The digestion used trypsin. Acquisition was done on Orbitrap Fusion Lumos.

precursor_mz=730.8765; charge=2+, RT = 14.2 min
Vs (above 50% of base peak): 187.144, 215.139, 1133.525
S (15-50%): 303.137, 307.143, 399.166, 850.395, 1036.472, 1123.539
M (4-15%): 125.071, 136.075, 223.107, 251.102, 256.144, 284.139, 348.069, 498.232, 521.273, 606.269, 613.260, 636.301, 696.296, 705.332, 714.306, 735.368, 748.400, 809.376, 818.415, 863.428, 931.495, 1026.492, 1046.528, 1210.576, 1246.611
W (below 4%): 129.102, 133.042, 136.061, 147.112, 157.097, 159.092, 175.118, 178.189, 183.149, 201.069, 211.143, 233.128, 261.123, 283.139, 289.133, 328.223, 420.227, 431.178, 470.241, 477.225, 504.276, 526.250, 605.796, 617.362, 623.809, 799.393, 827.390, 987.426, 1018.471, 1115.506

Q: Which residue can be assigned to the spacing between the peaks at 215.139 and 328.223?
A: It works out to 113.084, which fits leucine or isoleucine (L/I) (residue mass 113.084).

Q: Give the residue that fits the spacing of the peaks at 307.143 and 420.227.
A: A gap of 113.084 fits leucine or isoleucine (L/I), residue mass 113.084.

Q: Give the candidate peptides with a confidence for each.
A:
#1 TIIPWDVDTIC[Carbamidomethyl]K 0.99

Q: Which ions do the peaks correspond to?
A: 129.102: y(1)-H2O | 133.042: imm C(cam) | 147.112: y(1) | 159.092: imm W | 183.149: internal-IP-CO | 187.144: a(2) | 211.143: internal-IP | 215.139: b(2) | 256.144: internal-PW-CO | 284.139: internal-PW | 289.133: y(2)-H2O | 307.143: y(2) | 328.223: b(3) | 399.166: internal-PWD | 420.227: y(3) | 431.178: internal-DVDT | 498.232: internal-PWDV | 521.273: y(4) | 613.260: internal-PWDVD | 623.809: y(10)++ | 636.301: y(5) | 714.306: internal-PWDVDT | 735.368: y(6) | 850.395: y(7) | 1018.471: y(8)-H2O | 1036.472: y(8) | 1115.506: y(9)-H2O | 1133.525: y(9) | 1246.611: y(10)

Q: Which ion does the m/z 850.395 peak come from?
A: Ion y(7) is the peak at m/z 850.395: the last 7 residues (DVDTICK), charge 1+.

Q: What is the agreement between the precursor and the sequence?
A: Since the calculated m/z is 730.8763, the error works out to +0.2 ppm.